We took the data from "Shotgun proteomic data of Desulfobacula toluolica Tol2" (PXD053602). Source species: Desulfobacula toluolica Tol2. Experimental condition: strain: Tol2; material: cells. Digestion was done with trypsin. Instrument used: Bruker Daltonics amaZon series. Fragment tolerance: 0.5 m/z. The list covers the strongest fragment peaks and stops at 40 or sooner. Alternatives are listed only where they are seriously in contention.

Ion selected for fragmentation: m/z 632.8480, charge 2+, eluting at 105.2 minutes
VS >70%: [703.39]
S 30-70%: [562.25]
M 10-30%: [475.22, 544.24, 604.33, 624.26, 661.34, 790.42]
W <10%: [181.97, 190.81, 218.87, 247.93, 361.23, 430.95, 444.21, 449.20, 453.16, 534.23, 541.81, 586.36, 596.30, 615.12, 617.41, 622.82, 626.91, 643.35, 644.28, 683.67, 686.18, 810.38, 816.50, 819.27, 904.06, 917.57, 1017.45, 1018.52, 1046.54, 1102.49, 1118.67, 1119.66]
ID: AFETIVENITK 99%
Precursor error: +8.2 ppm; Matched intensity: 75%; Bond coverage: 9 of 10; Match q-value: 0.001; Protein match: Iron-sulfur cluster carrier protein (TOL2_C18510, K0NMT9); Position in protein: 278-288; Taxon: Desulfobacula toluolica; Neutral mass: 1263.681 Da; Residues whose order the peaks leave open: A1-F2
Peak assignments: 361.23 y3 | 475.22 y4 | 604.33 y5 | 703.39 y6 | 816.50 y7 | 917.57 y8 | 1046.54 y9 | 449.20 b4 | 562.25 b5 | 661.34 b6 | 790.42 b7 | 1017.45 b9 | 1118.67 b10 | 586.36 y5-H2O | 544.24 b5-H2O | 643.35 b6-H2O | 534.23 a5 | 1018.52 b9 M+1